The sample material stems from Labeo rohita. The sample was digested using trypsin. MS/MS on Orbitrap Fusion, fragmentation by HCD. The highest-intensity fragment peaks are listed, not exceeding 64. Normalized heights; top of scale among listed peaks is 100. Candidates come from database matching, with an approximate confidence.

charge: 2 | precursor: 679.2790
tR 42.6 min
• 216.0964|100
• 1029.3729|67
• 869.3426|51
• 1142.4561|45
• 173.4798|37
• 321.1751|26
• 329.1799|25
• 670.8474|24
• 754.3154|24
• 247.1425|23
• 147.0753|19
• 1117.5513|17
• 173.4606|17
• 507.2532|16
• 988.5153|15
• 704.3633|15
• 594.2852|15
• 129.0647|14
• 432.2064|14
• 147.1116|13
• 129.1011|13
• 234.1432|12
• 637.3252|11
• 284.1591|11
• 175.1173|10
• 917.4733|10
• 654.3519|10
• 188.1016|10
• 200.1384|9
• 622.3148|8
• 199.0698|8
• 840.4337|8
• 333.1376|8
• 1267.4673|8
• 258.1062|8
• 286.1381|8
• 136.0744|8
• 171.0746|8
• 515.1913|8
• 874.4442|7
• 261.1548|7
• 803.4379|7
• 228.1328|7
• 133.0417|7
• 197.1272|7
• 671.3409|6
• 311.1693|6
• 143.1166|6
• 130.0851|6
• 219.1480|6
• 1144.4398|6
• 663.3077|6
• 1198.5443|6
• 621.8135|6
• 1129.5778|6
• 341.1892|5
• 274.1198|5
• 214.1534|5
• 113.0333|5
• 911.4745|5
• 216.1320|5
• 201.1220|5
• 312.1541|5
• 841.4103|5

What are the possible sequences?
{"TNLC(+57.02)DC(+57.02)SWSSK": "99%"}

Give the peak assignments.
147.1116 y1
234.1432 y2
321.1751 y3
507.2532 y4
594.2852 y5
754.3154 y6
869.3426 y7
1029.3729 y8
515.1913 y8(2+)
1142.4561 y9
216.0964 b2
329.1799 b3
129.1011 y1-18
130.0851 y1-17
216.1320 y2-18
199.0698 b2-17
311.1693 b3-18
312.1541 b3-17
188.1016 a2
200.1384 NL-28 internal
228.1328 NL internal
274.1198 LC(+57.02) internal
133.0417 imm. C(cam)

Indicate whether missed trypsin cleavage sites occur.
No, none.

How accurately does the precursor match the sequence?
The theoretical m/z is 679.2792, which gives an error of -0.3 ppm.

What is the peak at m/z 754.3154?
m/z 754.3154 corresponds to y6, i.e. the last 6 residues (CSWSSK), charge 1+.

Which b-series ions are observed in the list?
b2 and b3.